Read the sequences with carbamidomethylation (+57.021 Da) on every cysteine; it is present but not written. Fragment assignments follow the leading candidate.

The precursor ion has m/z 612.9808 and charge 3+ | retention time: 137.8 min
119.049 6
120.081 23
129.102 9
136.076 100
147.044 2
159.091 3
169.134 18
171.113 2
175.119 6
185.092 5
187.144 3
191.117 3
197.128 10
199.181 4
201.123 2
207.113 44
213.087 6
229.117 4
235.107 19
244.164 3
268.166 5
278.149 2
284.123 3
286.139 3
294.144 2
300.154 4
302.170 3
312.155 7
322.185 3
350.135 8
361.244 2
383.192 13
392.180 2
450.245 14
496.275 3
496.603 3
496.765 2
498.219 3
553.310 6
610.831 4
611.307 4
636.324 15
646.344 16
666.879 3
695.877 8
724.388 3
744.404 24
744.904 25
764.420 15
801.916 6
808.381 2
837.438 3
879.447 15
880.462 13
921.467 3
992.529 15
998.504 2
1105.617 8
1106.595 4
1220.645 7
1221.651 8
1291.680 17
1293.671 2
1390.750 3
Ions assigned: 136.076 = immonium Y, 207.113 = a2, 744.904 = y13++ isotope, 744.404 = y13++, 120.081 = immonium F, 235.107 = b2, 169.134 = PV-CO internal, 1291.680 = y11, 646.344 = y11++, 879.447 = y7, 764.420 = y6, 992.529 = y8, 636.324 = y5, 450.245 = y4, 383.192 = ADPV internal, 197.128 = PV internal, 1105.617 = y9, 695.877 = y12++, 350.135 = b3, 1221.651 = y10 isotope, 1220.645 = y10, 312.155 = DPV internal, 213.087 = DP internal, 801.916 = y14++, 175.119 = y1, 553.310 = y9++, 185.092 = DP-CO internal, 268.166 = PVA internal, 610.831 = y10++, 229.117 = DL internal, 300.154 = ADL internal, 496.275 = PVADL internal, 496.603 = y13+++, 159.091 = immonium W, 837.438 = y15++, 1390.750 = y12, 284.123 = ADP internal, 286.139 = VAD internal, 322.185 = y2, 171.113 = VA internal, 201.123 = DL-CO internal, 496.765 = y8++
Likeliest peptide: YADPVADLLDKWGAFR - 99%
Elemental formula: C86H125N21O24
Theoretical neutral mass: 1835.9206 Da
Matched intensity: 86%
Backbone bonds with an ion: 14 of 15
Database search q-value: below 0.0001
Source protein: Carboxy-terminal domain RNA polymerase II polypeptide A small phosphatase 1 (Ctdsp1, P58466)
Organism: Mus musculus
Stretches of unproven order: G13-A14

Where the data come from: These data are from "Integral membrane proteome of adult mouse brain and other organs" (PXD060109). Taxon: Mus musculus. Recorded for this sample: genotype: wild type; material: spleen; extract: integral membrane fraction (carbonate-extracted); time: adult. Protein cleavage by trypsin.